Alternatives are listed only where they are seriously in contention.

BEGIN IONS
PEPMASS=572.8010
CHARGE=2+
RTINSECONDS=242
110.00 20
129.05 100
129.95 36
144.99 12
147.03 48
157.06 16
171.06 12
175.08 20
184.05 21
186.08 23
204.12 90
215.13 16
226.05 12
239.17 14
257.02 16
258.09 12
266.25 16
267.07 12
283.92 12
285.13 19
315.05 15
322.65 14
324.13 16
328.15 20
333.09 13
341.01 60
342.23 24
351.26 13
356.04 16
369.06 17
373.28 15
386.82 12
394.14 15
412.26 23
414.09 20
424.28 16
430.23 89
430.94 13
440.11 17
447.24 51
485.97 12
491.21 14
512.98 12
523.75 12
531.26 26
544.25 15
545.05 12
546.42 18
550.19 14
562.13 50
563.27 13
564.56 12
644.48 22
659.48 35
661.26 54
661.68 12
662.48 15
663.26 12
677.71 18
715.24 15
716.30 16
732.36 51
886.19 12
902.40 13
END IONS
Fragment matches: 129.05 [y1-H2O+], 144.99 [b2+], 147.03 [y1+], 186.08 [y2-H2O+], 204.12 [y2+], 266.25 [y5++], 333.09 [y3+], 356.04 [b4-NH3+], 373.28 [b4+], 386.82 [y7++], 430.23 [y4+], 531.26 [y5+], 544.25 [y10++], 659.48 [y6+]
Putative IDs:
- GSNNLKTPEGK - near certain
Mods: none | Chemical formula: C47H81N15O18 | Calculated monoisotopic mass: 1143.5884 Da | Mass error: -0.8 ppm | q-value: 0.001 | Neutral mass: 1143.587 Da | Order taken from the database: none

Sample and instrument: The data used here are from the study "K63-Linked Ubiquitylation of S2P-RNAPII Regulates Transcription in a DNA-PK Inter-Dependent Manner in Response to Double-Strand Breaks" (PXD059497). In terms of species, the sample is from Homo sapiens. Recorded for this sample: strain: U2OS; material: cell lysate immunoprecipitate; treatment: untreated control; antibody: control IgG; extract: immunoprecipitation, on-bead digestion. Enzyme: trypsin. Note that the data were acquired on Orbitrap Fusion Lumos with HCD fragmentation. MS2 resolution: low (0.5 m/z tolerance).